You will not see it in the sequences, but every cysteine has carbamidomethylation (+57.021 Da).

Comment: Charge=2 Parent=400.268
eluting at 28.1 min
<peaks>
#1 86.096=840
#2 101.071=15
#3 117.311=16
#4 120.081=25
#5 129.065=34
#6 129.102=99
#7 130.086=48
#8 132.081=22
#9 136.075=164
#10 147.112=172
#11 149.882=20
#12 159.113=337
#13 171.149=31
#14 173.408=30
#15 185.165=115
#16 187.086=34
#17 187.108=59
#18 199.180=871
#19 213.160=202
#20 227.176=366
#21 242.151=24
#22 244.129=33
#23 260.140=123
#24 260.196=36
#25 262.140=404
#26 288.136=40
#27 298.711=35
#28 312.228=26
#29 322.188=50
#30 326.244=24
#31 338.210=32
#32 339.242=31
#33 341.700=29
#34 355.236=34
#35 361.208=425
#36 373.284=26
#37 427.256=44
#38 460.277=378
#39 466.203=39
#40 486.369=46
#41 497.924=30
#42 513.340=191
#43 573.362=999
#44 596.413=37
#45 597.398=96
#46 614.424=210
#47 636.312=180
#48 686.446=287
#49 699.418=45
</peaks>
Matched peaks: 147.112 [y1], 262.140 [y2], 361.208 [y3], 460.277 [y4], 573.362 [y5], 686.446 [y6], 227.176 [b2], 129.102 [y1-H2O], 130.086 [y1-NH3], 244.129 [y2-H2O], 199.180 [a2], 185.165 [int(IV-CO)], 213.160 [int(IV)], 312.228 [int(IVV)], 326.244 [int(LIV)], 427.256 [int(IVVD)], 86.096 [imm(L/I)]
Top candidate: LLIVVDK
Assignment confidence: 99%
Modifications: none; Bond coverage: 6 of 6; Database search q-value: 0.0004; Residues whose order the peaks leave open: none

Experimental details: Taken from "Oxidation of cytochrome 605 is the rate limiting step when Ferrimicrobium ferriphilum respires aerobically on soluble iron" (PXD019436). Source organism: Ferrimicrobium acidiphilum DSM 19497. Recorded for this sample: strain: DSM 19497; material: cells. The protease used was trypsin. Acquired on Orbitrap Fusion with HCD.